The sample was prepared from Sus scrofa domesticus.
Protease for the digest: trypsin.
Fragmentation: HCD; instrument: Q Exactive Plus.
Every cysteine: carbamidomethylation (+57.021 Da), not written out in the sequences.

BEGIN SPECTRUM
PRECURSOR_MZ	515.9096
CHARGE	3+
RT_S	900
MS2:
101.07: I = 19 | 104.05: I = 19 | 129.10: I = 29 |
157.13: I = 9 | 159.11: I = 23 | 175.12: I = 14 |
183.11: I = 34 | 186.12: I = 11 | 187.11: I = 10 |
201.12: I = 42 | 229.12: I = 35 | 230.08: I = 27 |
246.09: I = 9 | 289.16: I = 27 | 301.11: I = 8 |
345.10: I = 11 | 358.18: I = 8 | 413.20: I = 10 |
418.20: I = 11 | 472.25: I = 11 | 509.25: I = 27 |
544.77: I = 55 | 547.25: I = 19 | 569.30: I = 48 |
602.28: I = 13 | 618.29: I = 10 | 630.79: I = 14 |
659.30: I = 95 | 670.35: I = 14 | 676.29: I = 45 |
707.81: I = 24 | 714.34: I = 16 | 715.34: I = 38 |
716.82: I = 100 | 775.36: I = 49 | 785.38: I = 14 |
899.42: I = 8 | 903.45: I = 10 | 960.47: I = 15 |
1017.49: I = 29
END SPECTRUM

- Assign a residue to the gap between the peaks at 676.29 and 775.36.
  The step is 99.07; valine (V) has residue mass 99.07 and matches it.

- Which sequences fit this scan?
  LDGGDAGGKVEEENR
Posterior probability: 0.99

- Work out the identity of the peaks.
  {"716.82": "y14 2+", "659.30": "y13 2+", "544.77": "y10 2+", "775.36": "y6", "676.29": "y5", "201.12": "a2", "229.12": "b2", "1017.49": "y9", "509.25": "y9 2+", "230.08": "internal-DGG", "289.16": "y2", "707.81": "y14-H2O 2+", "547.25": "y4", "960.47": "y8", "630.79": "y12 2+", "175.12": "y1", "602.28": "y11 2+", "345.10": "internal-DGGD", "186.12": "internal-GK", "418.20": "y3", "903.45": "y7", "301.11": "internal-GGDA"}

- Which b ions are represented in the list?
  b2.

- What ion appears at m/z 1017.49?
  What appears at m/z 1017.49 is y9, namely the last 9 residues (GGKVEEENR), charge 1+.

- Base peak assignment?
  Identity of m/z 716.82: y14 2+ - the last 14 residues (DGGDAGGKVEEENR), charge 2+.